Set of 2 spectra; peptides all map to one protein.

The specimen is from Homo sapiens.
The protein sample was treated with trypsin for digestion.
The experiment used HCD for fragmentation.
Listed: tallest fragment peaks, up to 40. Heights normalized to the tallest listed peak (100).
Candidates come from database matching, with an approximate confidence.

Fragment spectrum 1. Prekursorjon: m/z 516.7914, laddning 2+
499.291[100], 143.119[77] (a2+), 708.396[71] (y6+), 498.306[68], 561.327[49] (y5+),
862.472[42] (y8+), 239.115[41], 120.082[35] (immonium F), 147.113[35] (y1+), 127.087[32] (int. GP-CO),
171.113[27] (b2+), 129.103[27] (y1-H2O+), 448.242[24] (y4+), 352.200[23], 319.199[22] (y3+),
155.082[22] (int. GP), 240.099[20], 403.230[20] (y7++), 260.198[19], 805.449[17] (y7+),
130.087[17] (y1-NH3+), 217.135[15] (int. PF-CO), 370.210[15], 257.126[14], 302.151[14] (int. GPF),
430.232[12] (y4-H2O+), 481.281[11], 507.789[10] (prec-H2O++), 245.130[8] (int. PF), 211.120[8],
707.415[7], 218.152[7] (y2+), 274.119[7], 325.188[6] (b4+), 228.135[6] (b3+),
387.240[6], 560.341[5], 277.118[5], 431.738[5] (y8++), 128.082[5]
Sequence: GLGPFLQ(deam)TAK
Match probability: 0.99

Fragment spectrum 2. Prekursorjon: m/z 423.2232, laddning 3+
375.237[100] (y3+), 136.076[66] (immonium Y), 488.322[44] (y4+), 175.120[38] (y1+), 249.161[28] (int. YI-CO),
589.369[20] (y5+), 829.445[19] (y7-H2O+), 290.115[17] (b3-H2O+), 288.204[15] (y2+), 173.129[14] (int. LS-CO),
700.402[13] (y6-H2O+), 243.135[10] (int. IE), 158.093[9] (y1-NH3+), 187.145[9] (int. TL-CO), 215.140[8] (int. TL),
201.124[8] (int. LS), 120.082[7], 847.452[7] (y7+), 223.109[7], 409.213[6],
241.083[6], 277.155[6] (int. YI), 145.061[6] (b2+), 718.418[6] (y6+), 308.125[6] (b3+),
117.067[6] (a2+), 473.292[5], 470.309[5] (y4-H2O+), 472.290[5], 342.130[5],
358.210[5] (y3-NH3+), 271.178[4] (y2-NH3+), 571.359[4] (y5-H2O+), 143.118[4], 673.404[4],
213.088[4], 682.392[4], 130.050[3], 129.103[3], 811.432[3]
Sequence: GSYIEETLSLR
Match probability: 0.99

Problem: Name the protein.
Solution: Ciliated left-right organizer ZP-N domains-containing protein (CIROZ, Q8N9H9).

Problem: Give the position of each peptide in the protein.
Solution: GSYIEETLSLR (283-293), GLGPFLQTAK (432-441).

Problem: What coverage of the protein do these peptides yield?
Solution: They account for 21 of the protein's 823 residues (3%).